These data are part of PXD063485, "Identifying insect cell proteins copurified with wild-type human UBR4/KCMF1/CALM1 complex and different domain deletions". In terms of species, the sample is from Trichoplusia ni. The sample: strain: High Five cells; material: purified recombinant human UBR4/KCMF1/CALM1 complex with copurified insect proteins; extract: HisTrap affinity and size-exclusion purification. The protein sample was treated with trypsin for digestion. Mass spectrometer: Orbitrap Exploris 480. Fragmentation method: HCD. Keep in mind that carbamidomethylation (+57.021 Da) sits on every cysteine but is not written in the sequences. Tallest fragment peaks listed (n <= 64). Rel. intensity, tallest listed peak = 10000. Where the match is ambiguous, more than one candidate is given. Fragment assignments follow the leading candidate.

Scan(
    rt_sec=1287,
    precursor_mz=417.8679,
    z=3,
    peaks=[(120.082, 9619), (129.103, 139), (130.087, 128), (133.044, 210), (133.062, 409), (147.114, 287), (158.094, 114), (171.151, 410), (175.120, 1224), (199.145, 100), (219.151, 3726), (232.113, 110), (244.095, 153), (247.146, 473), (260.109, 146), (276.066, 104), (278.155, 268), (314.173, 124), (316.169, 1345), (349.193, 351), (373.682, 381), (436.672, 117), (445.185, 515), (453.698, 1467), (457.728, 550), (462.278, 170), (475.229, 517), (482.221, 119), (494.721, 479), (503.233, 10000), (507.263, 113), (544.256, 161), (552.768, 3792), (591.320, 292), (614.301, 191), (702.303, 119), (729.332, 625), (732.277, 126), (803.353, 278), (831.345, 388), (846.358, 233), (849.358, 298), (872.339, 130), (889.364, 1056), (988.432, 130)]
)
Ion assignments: y1 +R at 175.120, y4 +GNE at 475.229, y5++ +R at 316.169, y6++ +D at 373.682, y7++ +C at 453.698, y8++ +V at 503.233, y9++ +V at 552.768, b2 +FV at 247.146, y1-NH3 at 158.094, y5-NH3 at 614.301, y6-NH3 at 729.332, y7-NH3 at 889.364, y7-NH3++ at 445.185, y8-NH3 at 988.432, y8-NH3++ at 494.721, y9-NH3++ at 544.256, a2 at 219.151, int. VV-CO at 171.151, int. VV at 199.145, int. VC-CO at 232.113, int. NE at 244.095, int. VC at 260.109, int. CD at 276.066, immonium F at 120.082, immonium C(cam) at 133.044
Assignment: FVVCDRGNER
Certainty: 99%
Share of listed intensity explained: 89%
Backbone bonds with an ion: 7 of 9
Source protein: Brain tumor protein-like (LOC113508404, A0A7E5X1Z5)
Measured neutral mass: 1250.582 Da
Stretches of unproven order: G7-E9